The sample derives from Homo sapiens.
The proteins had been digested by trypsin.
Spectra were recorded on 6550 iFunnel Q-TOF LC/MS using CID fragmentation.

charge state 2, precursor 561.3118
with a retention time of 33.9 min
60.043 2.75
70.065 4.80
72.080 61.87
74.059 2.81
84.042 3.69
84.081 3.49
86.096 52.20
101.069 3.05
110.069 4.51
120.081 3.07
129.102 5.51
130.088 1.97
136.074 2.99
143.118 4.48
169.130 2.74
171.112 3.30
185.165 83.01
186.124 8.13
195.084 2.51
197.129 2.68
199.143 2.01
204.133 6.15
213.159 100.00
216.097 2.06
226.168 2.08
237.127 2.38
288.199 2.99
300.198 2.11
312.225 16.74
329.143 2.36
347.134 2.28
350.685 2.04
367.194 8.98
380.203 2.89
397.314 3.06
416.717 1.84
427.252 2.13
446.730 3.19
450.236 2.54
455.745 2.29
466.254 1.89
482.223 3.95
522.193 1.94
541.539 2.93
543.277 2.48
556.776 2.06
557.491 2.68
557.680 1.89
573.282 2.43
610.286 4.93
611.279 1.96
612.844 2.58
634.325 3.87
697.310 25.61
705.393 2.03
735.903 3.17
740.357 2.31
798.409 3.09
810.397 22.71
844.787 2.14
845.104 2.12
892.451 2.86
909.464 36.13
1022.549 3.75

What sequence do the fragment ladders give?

Charge 2+ and m/z 561.3118 put the neutral mass of the precursor at 1120.609 Da.

y series, reading in from the C-terminus, initial value water plus a proton (19.018):
y2 204.133: +185.115 = a gap that may be G + K (this step gives no order)
y3 367.194: +163.061 = Y
y4 482.223: +115.029 = D
y5 610.286: +128.063 = Q
y6 697.310: +87.024 = S
y7 810.397: +113.087 = L/I
y8 909.464: +99.067 = V
y9 1022.549: +113.085 = L/I
Step from the last y ion to MH+: 99.07 = V

b series, N-terminal end first, starting from the mass of a proton (1.007):
b2 213.159: +212.152 = a gap that may be L/I + V (this step gives no order)
b3 312.225: +99.066 = V

Putting the steps together: VLVLSQDY<185.115>. This is not a full sequence. L stands for leucine or isoleucine, which have the same mass.

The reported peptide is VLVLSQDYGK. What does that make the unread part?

185.115 = GK (calculated 185.116)
Peptide mass: 1120.613 Da (calculated).

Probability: 99%
Peak annotations: 60.043 [immonium S] | 72.080 [immonium V] | 84.081 [immonium K-NH3] | 86.096 [immonium L/I] | 129.102 [y1-H2O] | 130.088 [y1-NH3] | 136.074 [immonium Y] | 185.165 [a2] | 186.124 [y2-H2O] | 204.133 [y2] | 213.159 [b2] | 216.097 [int. SQ] | 312.225 [b3] | 367.194 [y3] | 482.223 [y4] | 610.286 [y5] | 697.310 [y6] | 810.397 [y7] | 909.464 [y8] | 1022.549 [y9]